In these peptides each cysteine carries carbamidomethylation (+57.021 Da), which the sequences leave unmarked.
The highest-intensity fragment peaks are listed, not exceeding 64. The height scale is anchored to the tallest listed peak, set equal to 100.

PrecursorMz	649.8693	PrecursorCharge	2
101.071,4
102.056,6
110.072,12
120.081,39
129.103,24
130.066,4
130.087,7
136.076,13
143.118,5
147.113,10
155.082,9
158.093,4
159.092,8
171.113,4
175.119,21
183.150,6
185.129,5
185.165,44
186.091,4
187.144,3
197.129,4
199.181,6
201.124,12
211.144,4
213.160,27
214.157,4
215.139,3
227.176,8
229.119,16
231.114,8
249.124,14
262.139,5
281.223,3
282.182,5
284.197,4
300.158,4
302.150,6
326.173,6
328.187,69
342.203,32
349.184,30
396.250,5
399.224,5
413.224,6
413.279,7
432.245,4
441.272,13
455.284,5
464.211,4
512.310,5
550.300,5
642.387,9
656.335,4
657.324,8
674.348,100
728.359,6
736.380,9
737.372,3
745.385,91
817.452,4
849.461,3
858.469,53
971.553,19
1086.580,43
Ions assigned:
m/z 175.12: y1 +R
m/z 349.18: y3 +SS
m/z 464.21: y4 +D
m/z 674.35: y6 +PL
m/z 745.39: y7 +A
m/z 858.47: y8 +L
m/z 971.55: y9 +L
m/z 1086.58: y10 +D
m/z 213.16: b2 +VL
m/z 328.19: b3 +D
m/z 441.27: b4 +L
m/z 158.09: y1-NH3
m/z 656.34: y6-H2O
m/z 657.32: y6-NH3
m/z 728.36: y7-NH3
m/z 185.17: a2
m/z 413.28: a4
m/z 183.15: internal-PL-CO
m/z 185.13: internal-LA
m/z 199.18: internal-LL-CO
m/z 201.12: internal-LD-CO
m/z 211.14: internal-PL
m/z 227.18: internal-LL
m/z 229.12: internal-LD
m/z 282.18: internal-LAP
m/z 326.17: internal-PLD
m/z 342.20: internal-LDL
m/z 455.28: internal-LDLL
Candidate: VLDLLAPLDSSR (confident, 99%)
Theoretical neutral mass: 1297.7242 Da; Precursor mass error: -0.1 ppm; Intensity explained: 71%; Species: Homo sapiens; Measured neutral mass: 1297.724 Da; Residues whose order the peaks leave open: V1-L2, P7-L8

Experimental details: The sample material stems from Homo sapiens. Fragmentation | HCD.